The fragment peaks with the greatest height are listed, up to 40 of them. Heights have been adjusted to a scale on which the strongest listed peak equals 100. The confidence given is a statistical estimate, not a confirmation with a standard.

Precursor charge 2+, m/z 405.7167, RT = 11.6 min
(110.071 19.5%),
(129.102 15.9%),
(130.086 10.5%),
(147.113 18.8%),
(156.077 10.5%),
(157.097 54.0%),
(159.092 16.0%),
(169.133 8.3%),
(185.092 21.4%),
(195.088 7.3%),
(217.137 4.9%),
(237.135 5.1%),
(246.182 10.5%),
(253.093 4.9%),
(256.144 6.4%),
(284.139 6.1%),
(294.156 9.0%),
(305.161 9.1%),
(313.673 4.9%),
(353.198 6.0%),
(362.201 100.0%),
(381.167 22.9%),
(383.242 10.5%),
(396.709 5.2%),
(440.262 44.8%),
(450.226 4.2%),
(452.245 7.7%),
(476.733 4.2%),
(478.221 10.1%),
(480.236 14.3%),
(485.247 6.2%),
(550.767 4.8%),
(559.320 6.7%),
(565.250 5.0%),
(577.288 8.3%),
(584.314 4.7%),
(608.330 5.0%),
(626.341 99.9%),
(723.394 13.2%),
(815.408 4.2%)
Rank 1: SPWGHVK (confidence 0.99)
Monoisotopic mass: 809.4184 Da; Error: +0.5 ppm; Share of listed intensity explained: 87%; Backbone bonds with an ion: 6 of 6; From protein: Large ribosomal subunit protein uL2 (rplB, B2UMT7); Position in protein: 250-256; Taxon: Akkermansia muciniphila; Stretches of unproven order: none
Identified fragments: 362.201 (y6++); 626.341 (y5); 157.097 (a2); 440.262 (y4); 381.167 (int. WGH); 185.092 (b2); 110.071 (immonium H); 147.113 (y1); 159.092 (immonium W); 129.102 (y1-H2O); 480.236 (int. WGHV); 723.394 (y6); 130.086 (y1-NH3); 383.242 (y3); 246.182 (y2); 478.221 (int. PWGH); 305.161 (y5-NH3++); 294.156 (int. GHV); 577.288 (int. PWGHV); 195.088 (int. GH); 256.144 (int. PW-CO); 284.139 (int. PW); 396.709 (precursor-H2O++); 237.135 (int. HV); 565.250 (b5); 313.673 (y5++)

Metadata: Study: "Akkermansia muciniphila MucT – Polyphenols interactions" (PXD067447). In terms of species, the sample is from Akkermansia muciniphila ATCC BAA-835. Proteins were cut into peptides with trypsin. Instrument used: Orbitrap Exploris 480. Fragmentation used: HCD.